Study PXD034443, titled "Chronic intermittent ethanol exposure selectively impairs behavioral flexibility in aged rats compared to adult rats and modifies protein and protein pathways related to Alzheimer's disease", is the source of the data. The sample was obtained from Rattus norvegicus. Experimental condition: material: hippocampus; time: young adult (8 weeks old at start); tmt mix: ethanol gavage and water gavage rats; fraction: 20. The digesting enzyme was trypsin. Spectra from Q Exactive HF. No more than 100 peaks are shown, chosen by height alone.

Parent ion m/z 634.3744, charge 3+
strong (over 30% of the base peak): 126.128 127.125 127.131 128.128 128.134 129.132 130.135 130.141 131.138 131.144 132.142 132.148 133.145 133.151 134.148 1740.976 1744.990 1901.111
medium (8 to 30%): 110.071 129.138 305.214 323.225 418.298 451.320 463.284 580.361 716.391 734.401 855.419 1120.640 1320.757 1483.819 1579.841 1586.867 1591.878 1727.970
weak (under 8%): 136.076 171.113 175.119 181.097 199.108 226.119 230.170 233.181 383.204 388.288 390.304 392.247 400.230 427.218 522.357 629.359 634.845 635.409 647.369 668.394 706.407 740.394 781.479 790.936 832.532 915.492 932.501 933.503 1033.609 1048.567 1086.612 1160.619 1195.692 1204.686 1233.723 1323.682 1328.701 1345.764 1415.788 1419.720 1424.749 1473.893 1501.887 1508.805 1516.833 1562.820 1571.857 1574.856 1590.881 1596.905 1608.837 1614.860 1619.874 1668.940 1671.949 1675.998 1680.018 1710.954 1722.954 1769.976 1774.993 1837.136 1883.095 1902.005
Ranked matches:
1. (+304.21)-IYSLSSNK(+304.21)PQR - very likely
Mass error: -0.7 ppm; Bond coverage: 8 of 10; Protein match: Sorbin and SH3 domain-containing protein 2 (Sorbs2, O35413); Position in protein: 1117-1127; Organism: Rattus norvegicus; Precursor neutral mass: 1900.101 Da; Order not fixed by the main ion series: S6-N7, P9-Q10
Peak assignments:
* 1901.111 = precursor
* 133.145 = tag reporter
* 127.125 = tag reporter
* 133.151 = tag reporter
* 126.128 = tag reporter
* 128.134 = tag reporter
* 132.148 = tag reporter
* 134.148 = tag reporter
* 130.135 = tag reporter
* 127.131 = tag reporter
* 130.141 = tag reporter
* 131.144 = tag reporter
* 129.132 = tag reporter
* 131.138 = tag reporter
* 132.142 = tag reporter
* 128.128 = tag reporter
* 129.138 = tag reporter
* 1483.819 = y_10
* 1320.757 = y_9
* 305.214 = cleaved tag
* 418.298 = b_1
* 1120.640 = y_7
* 175.119 = y_1
* 1501.887 = b_8
* 400.230 = y_3
* 668.394 = b_3
* 383.204 = y_3-NH3
* 1233.723 = y_8
* 390.304 = a_1
* 1033.609 = y_6
* 781.479 = b_4
* 1473.893 = a_8
* 136.076 = Y immonium
* 832.532 = y_4